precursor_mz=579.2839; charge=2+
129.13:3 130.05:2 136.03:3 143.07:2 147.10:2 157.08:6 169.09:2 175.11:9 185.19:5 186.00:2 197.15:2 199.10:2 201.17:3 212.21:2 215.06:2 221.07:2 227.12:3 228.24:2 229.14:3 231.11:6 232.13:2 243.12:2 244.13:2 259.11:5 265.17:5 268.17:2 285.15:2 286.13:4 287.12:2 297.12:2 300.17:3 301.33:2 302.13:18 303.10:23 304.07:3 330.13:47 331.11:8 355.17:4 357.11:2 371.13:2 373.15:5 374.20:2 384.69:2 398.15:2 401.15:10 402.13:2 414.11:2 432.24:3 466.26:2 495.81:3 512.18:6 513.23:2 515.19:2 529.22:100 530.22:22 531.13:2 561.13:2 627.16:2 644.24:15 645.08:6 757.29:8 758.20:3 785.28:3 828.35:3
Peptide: [Gln->pyro-Glu]-QFAALDPEQR, 99%
Chemical formula: C51H76N14O17
Bonds covered: 8 of 9
Order not shown by the fragments: Q1-F2
Fragment matches:
* 529.22 = y4
* 330.13 = b3
* 303.10 = y2
* 530.22 = y4 isotope
* 302.13 = a3
* 644.24 = y5
* 401.15 = b4
* 175.11 = y1
* 757.29 = y6
* 512.18 = y4-17
* 645.08 = y5 isotope
* 157.08 = y1-18
* 231.11 = a2
* 259.11 = b2
* 373.15 = a4
* 286.13 = y2-17
* 828.35 = y7
* 758.20 = y6 isotope
* 432.24 = y3
* 285.15 = y2-18
* 513.23 = y4-17 isotope
* 402.13 = b4 isotope

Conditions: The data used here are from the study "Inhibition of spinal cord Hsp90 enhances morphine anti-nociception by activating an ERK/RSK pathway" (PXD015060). Source species: Mus musculus. Recorded for this sample: material: spinal cord lysate; extract: SDS-PAGE gel slice, in-gel trypsin digest. Instrument = Orbitrap Fusion Lumos. Fragments were measured at unit resolution, so match them within 0.5 m/z.